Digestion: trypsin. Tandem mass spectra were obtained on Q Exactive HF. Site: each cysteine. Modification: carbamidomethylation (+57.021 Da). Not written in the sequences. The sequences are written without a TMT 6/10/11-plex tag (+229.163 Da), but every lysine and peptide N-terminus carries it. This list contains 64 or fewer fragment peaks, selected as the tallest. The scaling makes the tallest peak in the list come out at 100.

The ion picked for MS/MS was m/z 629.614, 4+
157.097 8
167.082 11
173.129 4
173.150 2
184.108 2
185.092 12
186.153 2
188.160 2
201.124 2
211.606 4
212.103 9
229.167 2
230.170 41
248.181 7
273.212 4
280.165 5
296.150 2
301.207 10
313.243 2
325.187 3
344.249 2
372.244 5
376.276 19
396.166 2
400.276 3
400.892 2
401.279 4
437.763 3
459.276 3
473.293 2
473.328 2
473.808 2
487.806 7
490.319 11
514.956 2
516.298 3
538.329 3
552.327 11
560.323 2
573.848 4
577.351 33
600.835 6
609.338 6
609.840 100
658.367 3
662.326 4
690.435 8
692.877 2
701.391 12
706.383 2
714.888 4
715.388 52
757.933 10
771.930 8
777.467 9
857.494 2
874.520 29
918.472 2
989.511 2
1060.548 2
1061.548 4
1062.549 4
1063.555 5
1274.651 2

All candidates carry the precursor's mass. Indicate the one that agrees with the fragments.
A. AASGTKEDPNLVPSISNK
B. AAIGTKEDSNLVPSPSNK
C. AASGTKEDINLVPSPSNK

AASGTKEDPNLVPSISNK, labeled A. How many b and y ions does each candidate match? 17 for A, 5 for B and 10 for C.

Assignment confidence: confident
Marked peaks:
376.276 → y1
490.319 → y2
577.351 → y3
690.435 → y4
777.467 → y5
874.520 → y6
437.763 → y6^2
301.207 → b1
372.244 → b2
459.276 → b3
516.298 → b4
487.806 → b6^2
552.327 → b7^2
609.840 → b8^2
658.367 → b9^2
715.388 → b10^2
771.930 → b11^2
473.293 → y2-NH3
560.323 → y3-NH3
857.494 → y6-NH3
600.835 → b8-H2O^2
706.383 → b10-H2O^2
273.212 → a1
344.249 → a2
157.097 → internal PS-CO
167.082 → internal PS-H2O
173.129 → internal SI-CO
184.108 → internal PN-CO
185.092 → internal PS
201.124 → internal SI
212.103 → internal PN
325.187 → internal PNL
230.170 → cleaved tag